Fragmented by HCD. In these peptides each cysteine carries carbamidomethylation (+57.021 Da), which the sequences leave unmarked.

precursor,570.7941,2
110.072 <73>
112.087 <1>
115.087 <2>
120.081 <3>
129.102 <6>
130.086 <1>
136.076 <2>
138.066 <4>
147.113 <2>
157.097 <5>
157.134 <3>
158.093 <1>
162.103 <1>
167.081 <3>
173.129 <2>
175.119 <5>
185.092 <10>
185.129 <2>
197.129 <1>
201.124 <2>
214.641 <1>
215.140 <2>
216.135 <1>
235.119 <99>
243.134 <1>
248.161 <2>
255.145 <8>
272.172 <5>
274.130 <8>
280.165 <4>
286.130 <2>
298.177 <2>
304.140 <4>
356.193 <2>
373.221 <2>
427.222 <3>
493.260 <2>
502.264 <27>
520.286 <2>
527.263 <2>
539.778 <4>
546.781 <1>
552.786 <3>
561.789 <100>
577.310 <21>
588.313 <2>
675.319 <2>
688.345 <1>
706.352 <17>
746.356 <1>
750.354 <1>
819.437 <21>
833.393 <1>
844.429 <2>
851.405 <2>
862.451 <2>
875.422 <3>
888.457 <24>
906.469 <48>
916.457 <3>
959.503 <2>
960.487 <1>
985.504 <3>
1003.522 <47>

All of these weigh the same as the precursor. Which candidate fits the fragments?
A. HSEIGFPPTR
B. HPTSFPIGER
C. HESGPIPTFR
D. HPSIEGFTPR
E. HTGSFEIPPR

The answer is HPSIEGFTPR, option D. The b and y ions that match come to 4 for A, 5 for B, 4 for C, 11 for D and 4 for E.

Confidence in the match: firm
Ions assigned:
Imm-H: 110.072
Imm-R-NH3: 112.087
Imm-F: 120.081
internal PS-CO: 157.097
y1-NH3: 158.093
internal PS-H2O: 167.081
internal SI-CO: 173.129
y1: 175.119
internal PS: 185.092
internal SI: 201.124
internal IE-CO: 215.140
b2: 235.119
internal IE: 243.134
y2-NH3: 255.145
y2: 272.172
internal PSI-H2O: 280.165
internal PSI: 298.177
b3-H2O: 304.140
y3-NH3: 356.193
y3: 373.221
internal PSIE: 427.222
y9-H2O++: 493.260
y9++: 502.264
y4: 520.286
precursor-H2O++: 561.789
y5: 577.310
y6-H2O: 688.345
y6: 706.352
b7-H2O: 750.354
y7: 819.437
b8-H2O: 851.405
y8-H2O: 888.457
y8: 906.469
y9-H2O: 985.504
y9: 1003.522